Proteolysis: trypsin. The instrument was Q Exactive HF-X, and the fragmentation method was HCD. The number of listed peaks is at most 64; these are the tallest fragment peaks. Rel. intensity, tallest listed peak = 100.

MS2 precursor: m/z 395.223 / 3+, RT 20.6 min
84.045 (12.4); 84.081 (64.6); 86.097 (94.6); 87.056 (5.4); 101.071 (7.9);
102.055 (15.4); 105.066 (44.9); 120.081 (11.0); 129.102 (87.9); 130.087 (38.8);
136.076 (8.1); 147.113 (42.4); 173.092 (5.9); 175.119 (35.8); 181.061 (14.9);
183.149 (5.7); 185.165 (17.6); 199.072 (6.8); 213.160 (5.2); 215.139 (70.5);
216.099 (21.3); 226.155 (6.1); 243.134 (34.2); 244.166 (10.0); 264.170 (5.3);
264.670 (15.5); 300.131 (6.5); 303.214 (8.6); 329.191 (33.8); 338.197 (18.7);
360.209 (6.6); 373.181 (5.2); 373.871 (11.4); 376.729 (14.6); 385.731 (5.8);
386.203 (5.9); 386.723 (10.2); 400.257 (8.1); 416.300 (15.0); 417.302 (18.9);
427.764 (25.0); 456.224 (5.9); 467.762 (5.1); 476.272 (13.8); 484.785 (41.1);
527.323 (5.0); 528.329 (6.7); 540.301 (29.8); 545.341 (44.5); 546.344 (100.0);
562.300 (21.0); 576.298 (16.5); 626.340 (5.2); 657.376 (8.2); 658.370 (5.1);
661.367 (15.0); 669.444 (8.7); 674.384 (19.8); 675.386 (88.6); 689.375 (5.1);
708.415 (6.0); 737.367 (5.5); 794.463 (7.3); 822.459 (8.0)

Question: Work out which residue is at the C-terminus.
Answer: Lysine [K].

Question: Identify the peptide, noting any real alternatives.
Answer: SQNGQLRGPVK [confident]

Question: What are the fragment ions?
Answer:
147.113	y1
400.257	y4
669.444	y6
427.764	y8^2
484.785	y9^2
216.099	b2
129.102	y1-H2O
130.087	y1-NH3
476.272	y9-NH3^2
540.301	y10-NH3^2
199.072	b2-NH3
300.131	int. QNG
84.045	immonium Q-NH3
84.081	immonium K-NH3
86.097	immonium L/I
87.056	immonium N
101.071	immonium Q

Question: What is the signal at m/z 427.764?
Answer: m/z: 427.764 | Ion: y8^2 | Description: the last 8 residues (GQLRGPVK), charge 2+

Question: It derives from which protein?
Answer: Probable ATP-dependent RNA helicase DDX6 (Ddx6, P54823), residues 16 to 26.

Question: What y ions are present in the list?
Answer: y1, y4, y6, y8 and y9.